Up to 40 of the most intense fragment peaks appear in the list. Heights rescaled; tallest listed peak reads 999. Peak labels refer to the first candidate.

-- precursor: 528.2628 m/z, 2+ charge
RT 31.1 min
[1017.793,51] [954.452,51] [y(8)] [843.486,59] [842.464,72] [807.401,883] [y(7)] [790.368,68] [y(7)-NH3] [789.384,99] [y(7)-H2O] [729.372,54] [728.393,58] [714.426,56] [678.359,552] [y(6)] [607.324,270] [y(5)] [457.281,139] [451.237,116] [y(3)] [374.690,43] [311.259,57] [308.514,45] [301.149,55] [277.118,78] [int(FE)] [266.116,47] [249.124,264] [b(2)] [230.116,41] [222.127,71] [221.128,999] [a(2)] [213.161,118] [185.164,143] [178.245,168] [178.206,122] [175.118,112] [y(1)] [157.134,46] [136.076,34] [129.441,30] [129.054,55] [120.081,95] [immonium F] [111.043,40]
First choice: TFEAGVFER (0.99)
Modified residues: none; Chemical formula: C48H70N12O15; Backbone bonds with an ion: 6 of 8; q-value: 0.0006; Precursor neutral mass: 1054.511 Da

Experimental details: The biological material was derived from Pyropia haitanensis. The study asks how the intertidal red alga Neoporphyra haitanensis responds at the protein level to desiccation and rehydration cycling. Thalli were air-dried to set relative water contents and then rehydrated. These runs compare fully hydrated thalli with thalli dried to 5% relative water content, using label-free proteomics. The sample: material: thalli; treatment: hydrated (control). Digest: trypsin. Tandem mass spectra were obtained on Orbitrap Fusion Lumos by means of HCD fragmentation.